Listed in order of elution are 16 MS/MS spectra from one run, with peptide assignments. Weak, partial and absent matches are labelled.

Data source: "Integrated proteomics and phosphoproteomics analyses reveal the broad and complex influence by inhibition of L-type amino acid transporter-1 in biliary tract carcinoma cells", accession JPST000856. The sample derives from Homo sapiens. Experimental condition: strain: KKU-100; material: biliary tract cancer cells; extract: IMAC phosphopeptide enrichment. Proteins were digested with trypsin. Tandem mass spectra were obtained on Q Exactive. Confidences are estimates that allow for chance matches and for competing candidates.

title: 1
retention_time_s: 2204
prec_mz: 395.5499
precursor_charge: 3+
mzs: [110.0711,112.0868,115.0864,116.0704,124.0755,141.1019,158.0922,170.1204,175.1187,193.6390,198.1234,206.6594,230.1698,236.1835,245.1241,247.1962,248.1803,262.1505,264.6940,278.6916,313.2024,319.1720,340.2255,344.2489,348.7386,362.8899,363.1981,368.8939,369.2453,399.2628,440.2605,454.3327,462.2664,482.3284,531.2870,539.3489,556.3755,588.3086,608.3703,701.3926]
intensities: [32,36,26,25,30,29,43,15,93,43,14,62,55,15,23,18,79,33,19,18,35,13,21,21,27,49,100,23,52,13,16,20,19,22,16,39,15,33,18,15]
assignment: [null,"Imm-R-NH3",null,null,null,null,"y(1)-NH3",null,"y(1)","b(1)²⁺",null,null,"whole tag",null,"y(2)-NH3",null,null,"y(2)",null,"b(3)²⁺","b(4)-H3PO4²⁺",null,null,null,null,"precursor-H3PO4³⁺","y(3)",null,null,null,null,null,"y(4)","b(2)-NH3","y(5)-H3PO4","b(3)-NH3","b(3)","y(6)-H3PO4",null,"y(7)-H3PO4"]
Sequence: [TMT6plex]-RIGS[Phospho]VTSR, probability 98%
Elemental formula: C43[13C]4H87N15[15N]O17P
Monoisotopic mass: 1183.6277 Da
Species: Homo sapiens
Observed mass: 1183.628 Da

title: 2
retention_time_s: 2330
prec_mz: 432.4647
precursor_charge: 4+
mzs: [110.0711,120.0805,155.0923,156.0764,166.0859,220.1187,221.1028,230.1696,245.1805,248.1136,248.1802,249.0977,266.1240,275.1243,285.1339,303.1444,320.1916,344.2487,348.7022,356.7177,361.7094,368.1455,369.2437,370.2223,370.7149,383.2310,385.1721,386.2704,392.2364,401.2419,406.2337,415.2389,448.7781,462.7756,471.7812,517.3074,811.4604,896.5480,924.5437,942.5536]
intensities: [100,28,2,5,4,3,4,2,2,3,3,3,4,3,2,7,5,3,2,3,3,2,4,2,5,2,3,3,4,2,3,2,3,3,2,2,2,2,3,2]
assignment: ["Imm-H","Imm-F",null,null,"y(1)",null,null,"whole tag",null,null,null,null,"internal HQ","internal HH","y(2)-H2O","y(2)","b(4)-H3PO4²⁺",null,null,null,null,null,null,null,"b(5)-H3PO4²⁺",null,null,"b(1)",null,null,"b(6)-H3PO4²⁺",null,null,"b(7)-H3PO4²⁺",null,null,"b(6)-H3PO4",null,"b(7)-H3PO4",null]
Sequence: [TMT6plex]-RPSS[Phospho]TALHQHHF, probability 50%; else [TMT6plex]-RPS[Phospho]STALHQHHF, probability 40%
Same sequence; the site is what is uncertain.
Species: Homo sapiens
Observed mass: 1725.830 Da

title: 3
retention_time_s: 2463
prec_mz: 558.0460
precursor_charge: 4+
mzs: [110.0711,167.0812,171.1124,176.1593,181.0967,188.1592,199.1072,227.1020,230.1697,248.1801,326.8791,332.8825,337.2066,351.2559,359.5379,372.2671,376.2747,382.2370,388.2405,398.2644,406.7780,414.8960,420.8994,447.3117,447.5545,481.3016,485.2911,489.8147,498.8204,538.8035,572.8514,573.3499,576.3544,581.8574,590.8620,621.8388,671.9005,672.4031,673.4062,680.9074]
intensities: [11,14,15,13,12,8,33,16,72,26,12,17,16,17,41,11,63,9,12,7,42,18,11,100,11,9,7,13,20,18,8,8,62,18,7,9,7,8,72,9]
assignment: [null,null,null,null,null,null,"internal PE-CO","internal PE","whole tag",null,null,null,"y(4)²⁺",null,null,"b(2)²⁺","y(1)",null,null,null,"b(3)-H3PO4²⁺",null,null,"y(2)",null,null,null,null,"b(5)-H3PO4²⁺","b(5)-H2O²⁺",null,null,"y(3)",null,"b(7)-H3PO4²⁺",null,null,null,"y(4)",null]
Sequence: [TMT6plex]-K[TMT6plex]RS[Phospho]PSPSPT[Phospho]PEAK[TMT6plex], probability 75%; else [TMT6plex]-K[TMT6plex]RS[Phospho]PS[Phospho]PSPTPEAK[TMT6plex], probability 10%; else [TMT6plex]-K[TMT6plex]RS[Phospho]PSPS[Phospho]PTPEAK[TMT6plex], probability 5%; else [TMT6plex]-K[TMT6plex]RSPS[Phospho]PSPT[Phospho]PEAK[TMT6plex], probability 5%
Same sequence; the site is what is uncertain.
Species: Homo sapiens
Observed mass: 2228.155 Da

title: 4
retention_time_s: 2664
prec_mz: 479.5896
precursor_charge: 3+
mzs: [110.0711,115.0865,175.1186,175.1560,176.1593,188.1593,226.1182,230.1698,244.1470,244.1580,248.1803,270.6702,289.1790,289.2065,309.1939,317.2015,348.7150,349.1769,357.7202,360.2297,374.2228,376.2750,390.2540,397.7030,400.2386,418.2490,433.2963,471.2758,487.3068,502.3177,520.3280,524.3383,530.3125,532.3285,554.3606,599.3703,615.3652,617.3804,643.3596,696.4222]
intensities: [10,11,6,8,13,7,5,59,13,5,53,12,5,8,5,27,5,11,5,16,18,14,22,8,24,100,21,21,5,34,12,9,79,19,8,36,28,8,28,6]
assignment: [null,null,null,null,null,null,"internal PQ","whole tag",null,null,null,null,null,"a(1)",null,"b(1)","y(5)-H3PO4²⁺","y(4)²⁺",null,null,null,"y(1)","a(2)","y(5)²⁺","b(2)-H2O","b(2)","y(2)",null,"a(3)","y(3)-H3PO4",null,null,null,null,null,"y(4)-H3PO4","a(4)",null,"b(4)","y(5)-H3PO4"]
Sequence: [TMT6plex]-STPQPPS[Phospho]GK[TMT6plex], probability 99%
Elemental formula: C54[13C]8H104N13[15N]2O21P
Monoisotopic mass: 1435.7478 Da
Species: Homo sapiens
Observed mass: 1435.747 Da

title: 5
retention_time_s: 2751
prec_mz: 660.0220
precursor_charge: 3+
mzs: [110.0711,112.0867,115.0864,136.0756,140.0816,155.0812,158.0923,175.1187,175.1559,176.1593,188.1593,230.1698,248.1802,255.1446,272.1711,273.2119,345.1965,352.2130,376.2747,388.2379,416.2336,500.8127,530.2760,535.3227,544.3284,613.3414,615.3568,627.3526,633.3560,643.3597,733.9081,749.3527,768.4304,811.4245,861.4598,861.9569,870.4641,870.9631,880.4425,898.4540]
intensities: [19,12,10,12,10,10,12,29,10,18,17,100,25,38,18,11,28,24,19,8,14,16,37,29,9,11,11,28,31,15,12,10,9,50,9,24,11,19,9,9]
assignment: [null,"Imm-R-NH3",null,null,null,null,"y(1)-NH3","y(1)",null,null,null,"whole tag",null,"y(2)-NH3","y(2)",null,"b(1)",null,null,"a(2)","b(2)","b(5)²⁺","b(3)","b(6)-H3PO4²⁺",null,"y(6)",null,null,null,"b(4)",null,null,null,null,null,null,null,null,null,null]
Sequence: [TMT6plex]-DANIK[TMT6plex]S[Phospho]PTAQAAPR, probability 55%; else [TMT6plex]-DANIK[TMT6plex]SPT[Phospho]AQAAPR, probability 45%
Same sequence; the site is what is uncertain.
Observed mass: 1977.044 Da

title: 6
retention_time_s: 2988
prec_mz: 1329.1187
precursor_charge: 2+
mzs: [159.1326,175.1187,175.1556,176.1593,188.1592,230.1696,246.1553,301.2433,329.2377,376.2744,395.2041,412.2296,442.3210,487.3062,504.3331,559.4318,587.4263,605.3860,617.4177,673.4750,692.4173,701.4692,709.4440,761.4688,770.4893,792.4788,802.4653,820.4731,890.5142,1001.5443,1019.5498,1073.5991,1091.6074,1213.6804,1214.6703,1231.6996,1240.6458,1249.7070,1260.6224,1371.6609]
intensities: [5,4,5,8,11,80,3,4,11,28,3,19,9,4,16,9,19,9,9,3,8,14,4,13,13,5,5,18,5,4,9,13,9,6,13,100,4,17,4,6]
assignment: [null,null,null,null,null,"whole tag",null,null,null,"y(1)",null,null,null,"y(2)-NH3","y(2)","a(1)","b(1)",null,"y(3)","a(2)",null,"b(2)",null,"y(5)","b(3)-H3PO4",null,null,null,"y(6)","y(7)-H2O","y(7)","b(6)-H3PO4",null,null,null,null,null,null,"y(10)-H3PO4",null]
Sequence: [TMT6plex]-K[TMT6plex]NS[Phospho]STDQGS[Phospho]DEEGSLQK[TMT6plex], probability 55%; else [TMT6plex]-K[TMT6plex]NSST[Phospho]DQGS[Phospho]DEEGSLQK[TMT6plex], probability 20%; else [TMT6plex]-K[TMT6plex]NSS[Phospho]TDQGS[Phospho]DEEGSLQK[TMT6plex], probability 20%
Same sequence; the site is what is uncertain.
Species: Homo sapiens
Observed mass: 2656.223 Da

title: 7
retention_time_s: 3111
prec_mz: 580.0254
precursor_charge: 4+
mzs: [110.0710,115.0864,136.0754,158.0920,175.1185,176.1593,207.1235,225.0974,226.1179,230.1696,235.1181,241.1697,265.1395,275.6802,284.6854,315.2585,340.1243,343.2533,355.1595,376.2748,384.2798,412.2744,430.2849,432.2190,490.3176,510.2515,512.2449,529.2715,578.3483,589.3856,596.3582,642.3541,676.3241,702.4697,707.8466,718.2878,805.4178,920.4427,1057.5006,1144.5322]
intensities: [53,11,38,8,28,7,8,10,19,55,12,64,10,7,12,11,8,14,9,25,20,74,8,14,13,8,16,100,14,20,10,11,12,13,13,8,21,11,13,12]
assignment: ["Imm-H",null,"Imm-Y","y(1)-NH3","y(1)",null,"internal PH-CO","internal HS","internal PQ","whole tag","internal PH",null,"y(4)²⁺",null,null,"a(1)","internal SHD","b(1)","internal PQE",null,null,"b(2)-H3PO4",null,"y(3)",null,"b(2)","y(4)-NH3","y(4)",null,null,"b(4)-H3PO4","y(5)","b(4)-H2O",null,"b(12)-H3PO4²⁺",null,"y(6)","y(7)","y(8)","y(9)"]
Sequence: [TMT6plex]-LS[Phospho]PSTSGPHSHDYLPQER, probability 95%
Elemental formula: C94[13C]4H151N27[15N]O35P
Monoisotopic mass: 2316.0739 Da
Species: Homo sapiens
Observed mass: 2316.072 Da

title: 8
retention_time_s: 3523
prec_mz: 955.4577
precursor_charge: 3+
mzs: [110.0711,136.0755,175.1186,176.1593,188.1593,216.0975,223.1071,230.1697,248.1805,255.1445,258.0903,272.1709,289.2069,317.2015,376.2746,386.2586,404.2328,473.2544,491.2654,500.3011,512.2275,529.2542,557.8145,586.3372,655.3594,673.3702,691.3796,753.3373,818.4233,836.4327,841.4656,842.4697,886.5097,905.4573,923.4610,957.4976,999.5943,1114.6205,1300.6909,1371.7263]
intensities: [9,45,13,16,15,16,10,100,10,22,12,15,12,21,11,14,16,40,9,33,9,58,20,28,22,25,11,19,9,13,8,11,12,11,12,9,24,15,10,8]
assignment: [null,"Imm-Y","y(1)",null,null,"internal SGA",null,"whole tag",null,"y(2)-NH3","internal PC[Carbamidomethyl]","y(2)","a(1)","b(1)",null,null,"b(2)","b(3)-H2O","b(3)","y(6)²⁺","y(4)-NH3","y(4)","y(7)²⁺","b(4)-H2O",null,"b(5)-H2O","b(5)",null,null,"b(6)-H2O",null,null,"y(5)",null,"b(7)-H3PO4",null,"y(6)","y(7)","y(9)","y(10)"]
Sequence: [TMT6plex]-SSSISYS[Phospho]QESGAAADDIK[TMT6plex]PC[Carbamidomethyl]PR, probability 60%; else [TMT6plex]-SSSISYSQES[Phospho]GAAADDIK[TMT6plex]PC[Carbamidomethyl]PR, probability 25%; else [TMT6plex]-SSSIS[Phospho]YSQESGAAADDIK[TMT6plex]PC[Carbamidomethyl]PR, probability 5%
Same sequence; the site is what is uncertain.
Species: Homo sapiens
Observed mass: 2863.351 Da

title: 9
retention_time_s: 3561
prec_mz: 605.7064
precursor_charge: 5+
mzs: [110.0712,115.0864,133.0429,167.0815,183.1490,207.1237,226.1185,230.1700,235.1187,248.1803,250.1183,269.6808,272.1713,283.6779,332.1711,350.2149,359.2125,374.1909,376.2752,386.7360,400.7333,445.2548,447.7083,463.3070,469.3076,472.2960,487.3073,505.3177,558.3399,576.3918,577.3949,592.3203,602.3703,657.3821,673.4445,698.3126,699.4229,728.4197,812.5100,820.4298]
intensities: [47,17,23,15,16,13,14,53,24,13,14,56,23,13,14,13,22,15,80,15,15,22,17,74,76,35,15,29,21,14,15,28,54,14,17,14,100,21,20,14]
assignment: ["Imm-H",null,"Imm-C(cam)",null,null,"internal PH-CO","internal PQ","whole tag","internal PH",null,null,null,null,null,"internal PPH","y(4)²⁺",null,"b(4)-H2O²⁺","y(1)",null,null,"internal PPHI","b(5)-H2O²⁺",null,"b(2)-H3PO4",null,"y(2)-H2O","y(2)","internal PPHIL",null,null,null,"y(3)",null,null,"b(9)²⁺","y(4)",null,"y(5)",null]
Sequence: [TMT6plex]-RT[Phospho]PTM[Oxidation]PQEEAAAC[Carbamidomethyl]PPHILPPEK[TMT6plex], probability 85%; else something else, probability 15%
Elemental formula: C123[13C]8H213N32[15N]2O41PS2
Monoisotopic mass: 3023.5016 Da
Species: Homo sapiens
Observed mass: 3023.496 Da

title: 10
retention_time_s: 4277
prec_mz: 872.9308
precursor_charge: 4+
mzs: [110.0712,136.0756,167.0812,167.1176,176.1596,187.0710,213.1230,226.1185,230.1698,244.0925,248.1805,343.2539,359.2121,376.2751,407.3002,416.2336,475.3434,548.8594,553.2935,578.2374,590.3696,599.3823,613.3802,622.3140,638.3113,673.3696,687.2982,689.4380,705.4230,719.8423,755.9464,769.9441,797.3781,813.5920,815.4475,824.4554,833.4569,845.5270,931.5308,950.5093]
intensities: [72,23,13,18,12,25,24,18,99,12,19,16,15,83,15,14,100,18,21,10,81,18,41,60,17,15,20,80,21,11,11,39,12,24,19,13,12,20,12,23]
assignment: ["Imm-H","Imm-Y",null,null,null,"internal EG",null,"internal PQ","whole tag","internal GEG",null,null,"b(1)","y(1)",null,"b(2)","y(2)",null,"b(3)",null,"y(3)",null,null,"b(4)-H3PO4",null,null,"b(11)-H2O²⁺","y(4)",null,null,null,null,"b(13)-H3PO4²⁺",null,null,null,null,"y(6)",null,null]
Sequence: [TMT6plex]-EGHS[Phospho]PEGSTVTYHLLGPQEEGEGVVDVK[TMT6plex], probability 80%; else something else, probability 20%
Observed mass: 3487.694 Da

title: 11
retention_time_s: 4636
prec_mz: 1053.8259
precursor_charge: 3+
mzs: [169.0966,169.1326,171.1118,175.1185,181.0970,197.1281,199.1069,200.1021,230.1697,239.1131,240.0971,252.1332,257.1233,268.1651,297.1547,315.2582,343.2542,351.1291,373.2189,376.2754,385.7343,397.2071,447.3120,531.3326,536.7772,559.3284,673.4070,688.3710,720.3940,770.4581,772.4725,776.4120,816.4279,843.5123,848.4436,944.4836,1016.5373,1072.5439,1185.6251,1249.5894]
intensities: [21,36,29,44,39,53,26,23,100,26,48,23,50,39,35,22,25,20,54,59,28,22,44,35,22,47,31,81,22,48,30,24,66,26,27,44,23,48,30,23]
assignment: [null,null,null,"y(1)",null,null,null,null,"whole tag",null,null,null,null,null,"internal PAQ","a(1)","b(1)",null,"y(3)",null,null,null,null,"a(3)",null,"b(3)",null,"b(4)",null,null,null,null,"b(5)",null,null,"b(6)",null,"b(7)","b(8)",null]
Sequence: [TMT6plex]-ISEEQQQLQQALAPAQAS[Phospho]SNSST[Phospho]PTR, probability 15%; else [TMT6plex]-ISEEQQQLQQALAPAQASSNS[Phospho]ST[Phospho]PTR, probability 15%; else [TMT6plex]-ISEEQQQLQQALAPAQASSNSS[Phospho]T[Phospho]PTR, probability 15%; else [TMT6plex]-ISEEQQQLQQALAPAQASS[Phospho]NSST[Phospho]PTR, probability 15%; else something else, probability 40%
Same sequence; the site is what is uncertain.
Observed mass: 3158.456 Da

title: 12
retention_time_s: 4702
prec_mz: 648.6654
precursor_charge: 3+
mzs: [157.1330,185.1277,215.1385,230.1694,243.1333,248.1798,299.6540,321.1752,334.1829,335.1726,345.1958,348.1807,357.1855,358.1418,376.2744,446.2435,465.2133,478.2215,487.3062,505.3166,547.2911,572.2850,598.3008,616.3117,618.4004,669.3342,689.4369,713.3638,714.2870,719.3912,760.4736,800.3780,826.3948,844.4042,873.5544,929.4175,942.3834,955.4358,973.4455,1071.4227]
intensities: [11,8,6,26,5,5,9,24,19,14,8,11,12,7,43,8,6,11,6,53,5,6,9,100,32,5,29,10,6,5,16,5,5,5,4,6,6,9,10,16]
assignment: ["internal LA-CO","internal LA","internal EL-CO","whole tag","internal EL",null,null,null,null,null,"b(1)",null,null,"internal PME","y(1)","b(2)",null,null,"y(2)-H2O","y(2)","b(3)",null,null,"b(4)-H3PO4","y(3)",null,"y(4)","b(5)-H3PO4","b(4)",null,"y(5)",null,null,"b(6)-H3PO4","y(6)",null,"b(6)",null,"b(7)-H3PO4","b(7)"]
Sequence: [TMT6plex]-DTTS[Phospho]PMELAALEK[TMT6plex], probability 98%
Elemental formula: C75[13C]8H141N16[15N]2O30PS
Monoisotopic mass: 1942.9728 Da
Species: Homo sapiens
Observed mass: 1942.974 Da

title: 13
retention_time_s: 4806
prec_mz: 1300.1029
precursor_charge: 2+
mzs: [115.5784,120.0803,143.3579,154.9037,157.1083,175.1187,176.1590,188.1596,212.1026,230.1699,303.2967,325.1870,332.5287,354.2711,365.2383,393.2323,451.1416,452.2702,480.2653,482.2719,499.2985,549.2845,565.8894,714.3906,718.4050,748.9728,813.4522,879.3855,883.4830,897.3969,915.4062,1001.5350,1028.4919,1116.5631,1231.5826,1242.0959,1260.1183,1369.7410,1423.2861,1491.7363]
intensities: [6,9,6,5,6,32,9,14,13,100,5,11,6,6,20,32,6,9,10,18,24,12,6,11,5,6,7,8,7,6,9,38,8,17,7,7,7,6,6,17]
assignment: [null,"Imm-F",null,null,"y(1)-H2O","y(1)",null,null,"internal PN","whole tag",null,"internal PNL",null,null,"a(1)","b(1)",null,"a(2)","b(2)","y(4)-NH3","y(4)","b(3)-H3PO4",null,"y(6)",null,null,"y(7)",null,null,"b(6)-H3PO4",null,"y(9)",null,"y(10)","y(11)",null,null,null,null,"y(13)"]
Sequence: [TMT6plex]-YSS[Phospho]C[Carbamidomethyl]STIFLDDSTVSQPNLR, probability 65%; else [TMT6plex]-YSSC[Carbamidomethyl]S[Phospho]TIFLDDSTVSQPNLR, probability 20%; else [TMT6plex]-YSSC[Carbamidomethyl]ST[Phospho]IFLDDSTVSQPNLR, probability 15%
Same sequence; the site is what is uncertain.
Species: Homo sapiens
Observed mass: 2598.191 Da

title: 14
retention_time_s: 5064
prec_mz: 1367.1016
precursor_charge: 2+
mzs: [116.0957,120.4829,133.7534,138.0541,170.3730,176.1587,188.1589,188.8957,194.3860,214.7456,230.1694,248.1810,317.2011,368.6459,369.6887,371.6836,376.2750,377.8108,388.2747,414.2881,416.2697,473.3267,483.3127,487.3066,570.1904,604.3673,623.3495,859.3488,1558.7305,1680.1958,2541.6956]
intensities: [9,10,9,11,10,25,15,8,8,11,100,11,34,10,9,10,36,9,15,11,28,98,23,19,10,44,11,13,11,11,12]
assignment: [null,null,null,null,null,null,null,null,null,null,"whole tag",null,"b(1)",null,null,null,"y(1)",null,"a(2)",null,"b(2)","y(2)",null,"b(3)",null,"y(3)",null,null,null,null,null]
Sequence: [TMT6plex]-SVAS[Phospho]NQSEMEFSS[Phospho]LQDMPK[TMT6plex], probability 20%; else [TMT6plex]-SVAS[Phospho]NQSEMEFS[Phospho]SLQDMPK[TMT6plex], probability 15%; else [TMT6plex]-SVASNQS[Phospho]EMEFSS[Phospho]LQDMPK[TMT6plex], probability 15%; else [TMT6plex]-SVAS[Phospho]NQS[Phospho]EMEFSSLQDMPK[TMT6plex], probability 15%; else something else, probability 35%
Same sequence; the site is what is uncertain.
Observed mass: 2732.189 Da

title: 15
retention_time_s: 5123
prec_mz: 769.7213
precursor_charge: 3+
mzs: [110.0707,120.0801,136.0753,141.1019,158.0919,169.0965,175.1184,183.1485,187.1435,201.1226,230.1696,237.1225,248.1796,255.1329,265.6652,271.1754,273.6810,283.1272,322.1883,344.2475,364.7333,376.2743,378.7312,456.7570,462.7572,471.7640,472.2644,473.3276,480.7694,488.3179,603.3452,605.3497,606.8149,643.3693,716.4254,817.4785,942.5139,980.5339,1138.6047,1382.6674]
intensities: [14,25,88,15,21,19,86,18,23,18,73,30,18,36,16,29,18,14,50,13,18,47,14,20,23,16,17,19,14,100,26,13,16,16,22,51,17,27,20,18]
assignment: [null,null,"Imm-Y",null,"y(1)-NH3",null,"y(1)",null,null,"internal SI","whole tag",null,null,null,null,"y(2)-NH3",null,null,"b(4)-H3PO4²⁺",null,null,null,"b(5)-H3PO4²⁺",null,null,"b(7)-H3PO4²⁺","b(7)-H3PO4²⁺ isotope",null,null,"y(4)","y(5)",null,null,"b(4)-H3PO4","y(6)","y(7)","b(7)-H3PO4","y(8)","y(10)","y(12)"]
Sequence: [TMT6plex]-RTSS[Phospho]IADEGTYTLDSILR, probability 75%; else [TMT6plex]-RTS[Phospho]SIADEGTYTLDSILR, probability 15%; else [TMT6plex]-RT[Phospho]SSIADEGTYTLDSILR, probability 5%
Same sequence; the site is what is uncertain.
Species: Homo sapiens
Observed mass: 2306.142 Da

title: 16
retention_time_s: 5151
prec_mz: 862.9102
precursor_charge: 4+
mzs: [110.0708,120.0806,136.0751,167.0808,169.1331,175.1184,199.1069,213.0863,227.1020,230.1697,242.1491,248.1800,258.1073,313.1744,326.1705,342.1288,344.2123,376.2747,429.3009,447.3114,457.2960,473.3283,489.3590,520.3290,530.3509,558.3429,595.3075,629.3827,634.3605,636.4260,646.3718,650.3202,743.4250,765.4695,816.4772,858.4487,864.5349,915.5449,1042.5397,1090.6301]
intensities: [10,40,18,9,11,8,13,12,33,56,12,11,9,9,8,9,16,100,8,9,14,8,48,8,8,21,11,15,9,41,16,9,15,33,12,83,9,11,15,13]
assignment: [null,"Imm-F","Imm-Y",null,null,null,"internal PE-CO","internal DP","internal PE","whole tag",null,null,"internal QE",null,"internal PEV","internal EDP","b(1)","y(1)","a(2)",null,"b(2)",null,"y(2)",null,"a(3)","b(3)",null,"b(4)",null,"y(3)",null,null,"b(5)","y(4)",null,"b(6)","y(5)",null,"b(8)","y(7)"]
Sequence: [TMT6plex]-NLTANDPSQEYVAS[Phospho]EGEEDPEVEFLK[TMT6plex], probability 60%; else [TMT6plex]-NLTANDPSQEY[Phospho]VASEGEEDPEVEFLK[TMT6plex], probability 40%
Same sequence; the site is what is uncertain.
Species: Homo sapiens
Observed mass: 3447.612 Da